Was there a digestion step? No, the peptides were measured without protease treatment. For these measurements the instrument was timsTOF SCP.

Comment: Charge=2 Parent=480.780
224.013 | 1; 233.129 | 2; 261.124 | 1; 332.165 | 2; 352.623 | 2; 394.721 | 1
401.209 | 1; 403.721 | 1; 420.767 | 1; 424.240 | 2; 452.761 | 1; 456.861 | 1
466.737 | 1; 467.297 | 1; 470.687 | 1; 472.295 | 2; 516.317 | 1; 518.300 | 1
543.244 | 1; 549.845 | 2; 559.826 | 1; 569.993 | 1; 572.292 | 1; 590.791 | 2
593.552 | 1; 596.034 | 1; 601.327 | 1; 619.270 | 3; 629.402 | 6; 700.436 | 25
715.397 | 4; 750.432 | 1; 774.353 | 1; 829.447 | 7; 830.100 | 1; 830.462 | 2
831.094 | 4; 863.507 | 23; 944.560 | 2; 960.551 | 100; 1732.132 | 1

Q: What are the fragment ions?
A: {"y4": 516.317, "y5": 629.402, "y7": 863.507, "b2": 261.124, "b3": 332.165, "b6": 700.436, "b7": 829.447, "a2": 233.129, "parent": 960.551, "b7 iso1": 830.462}

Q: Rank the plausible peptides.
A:
  PYALRVEL (prob. 99%)